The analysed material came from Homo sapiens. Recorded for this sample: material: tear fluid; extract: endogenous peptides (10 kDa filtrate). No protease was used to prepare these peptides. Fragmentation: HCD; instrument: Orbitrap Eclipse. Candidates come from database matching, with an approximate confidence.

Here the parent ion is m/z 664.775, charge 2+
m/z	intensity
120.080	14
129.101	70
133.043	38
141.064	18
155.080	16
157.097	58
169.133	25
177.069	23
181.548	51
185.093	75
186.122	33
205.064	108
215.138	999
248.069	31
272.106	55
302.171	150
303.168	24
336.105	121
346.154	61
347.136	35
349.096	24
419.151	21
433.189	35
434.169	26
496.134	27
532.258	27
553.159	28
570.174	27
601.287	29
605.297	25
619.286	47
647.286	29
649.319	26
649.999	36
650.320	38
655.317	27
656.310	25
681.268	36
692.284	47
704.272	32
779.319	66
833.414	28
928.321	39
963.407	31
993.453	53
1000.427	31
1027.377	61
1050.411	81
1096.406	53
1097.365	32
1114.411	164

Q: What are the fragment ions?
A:
y2 215.14
y3 302.17
y8 833.41
y9 993.45
b2 205.06
b3 336.11
b4 496.13
b5 553.16
b8 928.32
b9 1027.38
b10 1114.41
b2-64 141.06
b3-64 272.11
b10-64 1050.41
b10-18 1096.41
a2 177.07
int. SP-28 157.10
int. SP 185.09
int. GK 186.12
int. SC(+57.02) 248.07
int. C(+57.02)GK 346.15
int. SC(+57.02)V 347.14
int. SC(+57.02)VS 434.17
imm. C(cam) 133.04

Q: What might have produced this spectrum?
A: M(+15.99)GMC(+57.02)GKSC(+57.02)VSPV - 0.90; or MGM(+15.99)C(+57.02)GKSC(+57.02)VSPV - 0.05

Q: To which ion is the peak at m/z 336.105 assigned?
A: m/z 336.105 represents b3, namely the first 3 residues (MGM), charge 1+.

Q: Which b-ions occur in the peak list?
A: b2, b3, b4, b5, b8, b9 and b10.

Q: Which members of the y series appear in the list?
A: y2, y3, y8 and y9.

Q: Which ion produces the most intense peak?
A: m/z 215.138 = y2; the last 2 residues (PV), charge 1+.